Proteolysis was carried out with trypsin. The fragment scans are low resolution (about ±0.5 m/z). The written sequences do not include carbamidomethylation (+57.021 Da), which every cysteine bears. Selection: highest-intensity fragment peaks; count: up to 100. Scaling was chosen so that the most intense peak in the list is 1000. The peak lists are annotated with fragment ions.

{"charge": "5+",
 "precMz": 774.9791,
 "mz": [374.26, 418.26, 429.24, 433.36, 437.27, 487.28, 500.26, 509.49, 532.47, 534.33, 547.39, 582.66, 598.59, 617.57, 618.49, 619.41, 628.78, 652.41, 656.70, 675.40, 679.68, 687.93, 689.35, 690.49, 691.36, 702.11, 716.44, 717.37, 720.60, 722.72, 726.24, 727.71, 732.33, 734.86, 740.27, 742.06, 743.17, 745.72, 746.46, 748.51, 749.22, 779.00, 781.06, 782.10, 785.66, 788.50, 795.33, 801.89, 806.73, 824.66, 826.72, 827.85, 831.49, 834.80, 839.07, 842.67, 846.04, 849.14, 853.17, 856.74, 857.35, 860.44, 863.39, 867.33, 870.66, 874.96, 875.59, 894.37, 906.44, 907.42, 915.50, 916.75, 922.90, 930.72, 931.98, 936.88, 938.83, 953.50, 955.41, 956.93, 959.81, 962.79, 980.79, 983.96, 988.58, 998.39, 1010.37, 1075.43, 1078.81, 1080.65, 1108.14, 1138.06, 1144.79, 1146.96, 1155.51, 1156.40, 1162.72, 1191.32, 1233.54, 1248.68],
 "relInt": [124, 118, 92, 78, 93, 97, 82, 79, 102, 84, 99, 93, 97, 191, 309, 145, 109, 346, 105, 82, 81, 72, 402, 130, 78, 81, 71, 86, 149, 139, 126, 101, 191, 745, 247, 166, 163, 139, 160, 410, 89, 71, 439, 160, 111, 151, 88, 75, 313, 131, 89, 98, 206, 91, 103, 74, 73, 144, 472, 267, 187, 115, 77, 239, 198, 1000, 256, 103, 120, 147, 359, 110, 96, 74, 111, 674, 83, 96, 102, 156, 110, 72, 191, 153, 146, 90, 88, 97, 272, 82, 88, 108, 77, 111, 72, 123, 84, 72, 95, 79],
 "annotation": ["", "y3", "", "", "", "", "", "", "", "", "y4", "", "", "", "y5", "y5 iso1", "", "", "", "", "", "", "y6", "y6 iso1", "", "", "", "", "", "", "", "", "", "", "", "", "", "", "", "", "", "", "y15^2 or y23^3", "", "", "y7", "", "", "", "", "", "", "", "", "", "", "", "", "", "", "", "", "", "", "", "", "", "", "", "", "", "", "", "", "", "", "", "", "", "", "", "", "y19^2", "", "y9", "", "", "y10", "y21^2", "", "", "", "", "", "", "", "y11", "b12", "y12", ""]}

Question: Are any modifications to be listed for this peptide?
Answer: No, none.

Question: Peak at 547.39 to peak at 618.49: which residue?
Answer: The gap amounts to 71.10; the matching residue is alanine (A) at residue mass 71.04.

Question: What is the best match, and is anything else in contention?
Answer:
#1 GASCSGEEEGARLPEGKPVQVATPMVASSEAVAAEKDR (confidence 99%)

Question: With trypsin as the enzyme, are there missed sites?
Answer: 2 (after R12 and K36).